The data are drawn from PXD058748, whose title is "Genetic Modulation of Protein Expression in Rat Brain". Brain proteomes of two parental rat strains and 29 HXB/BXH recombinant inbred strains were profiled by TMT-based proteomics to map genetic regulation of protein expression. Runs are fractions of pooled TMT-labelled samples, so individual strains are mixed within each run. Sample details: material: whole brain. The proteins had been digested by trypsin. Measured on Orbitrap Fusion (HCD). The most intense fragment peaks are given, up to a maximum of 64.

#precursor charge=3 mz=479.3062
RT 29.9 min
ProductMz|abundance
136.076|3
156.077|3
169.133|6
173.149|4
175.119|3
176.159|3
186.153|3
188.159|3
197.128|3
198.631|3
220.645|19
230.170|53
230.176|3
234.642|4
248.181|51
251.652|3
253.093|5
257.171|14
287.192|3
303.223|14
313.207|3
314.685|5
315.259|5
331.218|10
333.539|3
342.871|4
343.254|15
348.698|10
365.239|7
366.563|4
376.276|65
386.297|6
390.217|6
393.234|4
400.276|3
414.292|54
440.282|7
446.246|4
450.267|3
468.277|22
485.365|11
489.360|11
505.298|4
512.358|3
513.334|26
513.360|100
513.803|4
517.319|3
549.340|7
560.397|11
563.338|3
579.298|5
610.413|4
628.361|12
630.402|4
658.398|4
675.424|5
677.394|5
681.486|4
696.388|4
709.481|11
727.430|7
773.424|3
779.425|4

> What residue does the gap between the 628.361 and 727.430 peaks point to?
Peak-to-peak difference 99.069; matches valine (V), residue mass 99.068.

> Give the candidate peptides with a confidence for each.
[+229.1629]-LAVPVVDHK[+229.1629]
Chance of being right: 99%
Other contenders: n/a

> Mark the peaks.
y(1) 376.28 | y(2) 513.33 | y(2)^2 257.17 | y(3) 628.36 | y(3)^2 314.69 | y(4) 727.43 | b(1) 343.25 | b(2) 414.29 | b(3) 513.36 | b(4) 610.41 | b(5) 709.48 | a(1) 315.26 | a(2) 386.30 | a(3) 485.37 | a(5) 681.49 | int VP-28 169.13 | int VP 197.13 | int DH 253.09 | tag ion 230.17

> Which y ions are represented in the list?
y1, y2, y3 and y4.

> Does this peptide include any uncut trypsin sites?
No missed cleavages.

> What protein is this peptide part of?
Tripartite motif-containing protein 3 (Trim3, O70277), residues 374 to 382.

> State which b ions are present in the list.
b1, b2, b3, b4 and b5.